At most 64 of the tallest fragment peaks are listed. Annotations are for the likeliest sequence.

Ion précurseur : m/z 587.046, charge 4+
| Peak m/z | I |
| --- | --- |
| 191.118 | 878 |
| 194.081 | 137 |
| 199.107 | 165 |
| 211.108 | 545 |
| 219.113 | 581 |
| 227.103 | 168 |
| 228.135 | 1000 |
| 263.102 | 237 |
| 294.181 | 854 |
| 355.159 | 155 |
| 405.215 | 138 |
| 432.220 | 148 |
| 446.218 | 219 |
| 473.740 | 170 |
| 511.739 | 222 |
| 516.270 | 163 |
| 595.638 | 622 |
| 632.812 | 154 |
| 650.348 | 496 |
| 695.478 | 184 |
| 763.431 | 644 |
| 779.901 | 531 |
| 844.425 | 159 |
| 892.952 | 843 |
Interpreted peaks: y_2 = 294.18, y_6 = 650.35, y_7 = 763.43, y_9++ = 516.27, y_15++ = 779.90, y_16++ = 844.43, y_17++ = 892.95, y_17+++ = 595.64, b_2 = 228.14, y_3-H2O = 405.22, b_2-NH3 = 211.11, internal AF-CO = 191.12, internal PE-CO = 199.11, internal AF = 219.11, internal PE = 227.10, internal FD = 263.10, internal PEGA = 355.16
Ranked matches:
1. VQAFDPEGAKEAAHMLAGVEFK (highly likely)
PTMs: none; Backbone bonds with an ion: 8 of 21; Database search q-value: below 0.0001

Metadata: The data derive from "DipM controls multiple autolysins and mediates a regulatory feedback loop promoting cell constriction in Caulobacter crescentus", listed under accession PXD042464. Organism of origin: Caulobacter vibrioides. Conditions of this sample: strain: NA1000 derivative; material: cells; extract: anti-FLAG co-immunoprecipitation after formaldehyde crosslinking. The proteins underwent trypsin digestion. Instrument: Q Exactive Plus, HCD.